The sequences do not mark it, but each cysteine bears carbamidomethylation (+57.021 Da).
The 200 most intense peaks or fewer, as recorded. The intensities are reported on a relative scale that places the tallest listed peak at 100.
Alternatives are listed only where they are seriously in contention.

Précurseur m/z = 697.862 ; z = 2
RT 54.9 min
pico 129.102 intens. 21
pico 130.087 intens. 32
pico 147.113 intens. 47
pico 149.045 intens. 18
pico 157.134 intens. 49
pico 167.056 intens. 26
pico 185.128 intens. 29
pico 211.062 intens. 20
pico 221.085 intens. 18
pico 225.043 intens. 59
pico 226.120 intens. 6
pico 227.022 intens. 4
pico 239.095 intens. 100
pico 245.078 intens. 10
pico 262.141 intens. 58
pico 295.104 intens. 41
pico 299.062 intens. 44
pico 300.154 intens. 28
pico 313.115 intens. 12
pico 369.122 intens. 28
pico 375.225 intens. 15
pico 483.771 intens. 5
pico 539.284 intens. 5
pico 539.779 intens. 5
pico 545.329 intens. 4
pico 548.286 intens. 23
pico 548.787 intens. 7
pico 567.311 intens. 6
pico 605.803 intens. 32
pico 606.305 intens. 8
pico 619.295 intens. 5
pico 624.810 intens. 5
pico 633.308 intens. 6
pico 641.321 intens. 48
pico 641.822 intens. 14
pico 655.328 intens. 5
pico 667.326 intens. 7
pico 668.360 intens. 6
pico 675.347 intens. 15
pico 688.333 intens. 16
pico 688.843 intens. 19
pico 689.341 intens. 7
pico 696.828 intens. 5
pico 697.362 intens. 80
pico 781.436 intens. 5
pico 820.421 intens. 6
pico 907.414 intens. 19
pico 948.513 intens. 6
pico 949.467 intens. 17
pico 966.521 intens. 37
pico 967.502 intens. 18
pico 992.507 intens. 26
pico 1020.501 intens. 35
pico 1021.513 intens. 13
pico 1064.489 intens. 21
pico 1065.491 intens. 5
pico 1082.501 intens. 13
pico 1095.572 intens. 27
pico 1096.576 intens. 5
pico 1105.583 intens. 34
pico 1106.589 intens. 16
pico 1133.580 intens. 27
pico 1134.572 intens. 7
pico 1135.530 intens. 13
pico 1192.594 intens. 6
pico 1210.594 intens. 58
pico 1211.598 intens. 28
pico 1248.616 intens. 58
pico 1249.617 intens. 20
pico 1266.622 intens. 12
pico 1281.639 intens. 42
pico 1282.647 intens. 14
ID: not identified

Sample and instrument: The analysed material came from Brucella abortus. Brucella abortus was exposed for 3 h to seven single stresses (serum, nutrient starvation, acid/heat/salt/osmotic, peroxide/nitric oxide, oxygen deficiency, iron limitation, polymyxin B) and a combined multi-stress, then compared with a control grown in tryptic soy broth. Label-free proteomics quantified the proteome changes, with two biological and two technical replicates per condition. Cells were washed, sonicated in lysis buffer, then proteins were reduced, alkylated and trypsin-digested in solution. Nano-LC C18, 195 min gradient, Q Exactive HF, data-dependent top-15 HCD, label-free quantification with Proteome Discoverer/SEQUEST. Sample details: strain: 104-M; material: cells. Proteins were subjected to digestion with trypsin.